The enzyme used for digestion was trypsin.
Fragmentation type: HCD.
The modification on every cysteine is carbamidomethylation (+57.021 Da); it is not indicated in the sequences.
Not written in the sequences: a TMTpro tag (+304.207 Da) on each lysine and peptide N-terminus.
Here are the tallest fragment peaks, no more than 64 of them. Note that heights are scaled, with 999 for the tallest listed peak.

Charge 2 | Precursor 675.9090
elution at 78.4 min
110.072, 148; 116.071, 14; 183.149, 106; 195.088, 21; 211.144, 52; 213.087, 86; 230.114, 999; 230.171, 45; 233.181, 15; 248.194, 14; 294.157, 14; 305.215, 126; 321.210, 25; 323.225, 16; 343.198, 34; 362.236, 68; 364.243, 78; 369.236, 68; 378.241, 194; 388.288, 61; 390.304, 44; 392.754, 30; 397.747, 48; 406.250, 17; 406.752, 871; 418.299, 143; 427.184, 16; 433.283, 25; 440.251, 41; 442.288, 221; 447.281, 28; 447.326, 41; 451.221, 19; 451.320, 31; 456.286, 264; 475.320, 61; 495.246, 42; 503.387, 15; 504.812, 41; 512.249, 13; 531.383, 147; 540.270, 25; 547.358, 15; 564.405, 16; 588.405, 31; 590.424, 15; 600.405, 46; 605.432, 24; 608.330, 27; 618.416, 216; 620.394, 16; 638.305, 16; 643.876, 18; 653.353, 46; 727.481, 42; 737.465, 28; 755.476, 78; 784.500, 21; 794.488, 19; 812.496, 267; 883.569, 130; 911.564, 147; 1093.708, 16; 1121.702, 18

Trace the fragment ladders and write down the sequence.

A neutral mass of 1349.803 Da follows from the precursor at m/z 675.9090 with charge 2+.

y ions, from the C-terminus, starting at water plus a proton (19.018):
y2 230.114: +211.096 = a gap that could be N + P
y3 343.198: +113.084 = L/I
y4 440.251: +97.053 = P
Delta (MH+ - last y): 910.56 = an unread stretch

b ions, from the N-terminus, starting at a proton (1.007):
b1 418.299: +417.292 = L/I with the terminal +304.21
b2 531.383: +113.084 = L/I
b3 618.416: +87.033 = S
b4 755.476: +137.060 = H
b5 812.496: +57.020 = G
b6 911.564: +99.068 = V
b8 1121.702: +210.138 = a gap that could be L/I + P
From the final b ion to the whole peptide (MH+ minus water): 211.10 = a gap that could be N + P

Sequence with mass gaps: LLSHGVPL<211.096>. L = Leu or Ile.

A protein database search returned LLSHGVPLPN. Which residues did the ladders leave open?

211.096 = PN (calculated 211.096)
The whole peptide comes to 1349.799 Da, against 1349.803 measured.

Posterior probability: 99%
Labelled peaks:
- 110.072: imm H
- 183.149: internal PL-CO
- 195.088: internal HG
- 211.144: internal PL
- 213.087: y2-NH3+
- 230.114: y2+
- 294.157: internal HGV
- 305.215: whole tag
- 343.198: y3+
- 390.304: a1+
- 397.747: b5-H2O++
- 406.752: b5++
- 418.299: b1+
- 440.251: y4+
- 447.281: b6-H2O++
- 456.286: b6++
- 503.387: a2+
- 504.812: b7++
- 531.383: b2+
- 590.424: a3+
- 600.405: b3-H2O+
- 618.416: b3+
- 727.481: a4+
- 737.465: b4-H2O+
- 755.476: b4+
- 784.500: a5+
- 794.488: b5-H2O+
- 812.496: b5+
- 883.569: a6+
- 911.564: b6+
- 1093.708: a8+
- 1121.702: b8+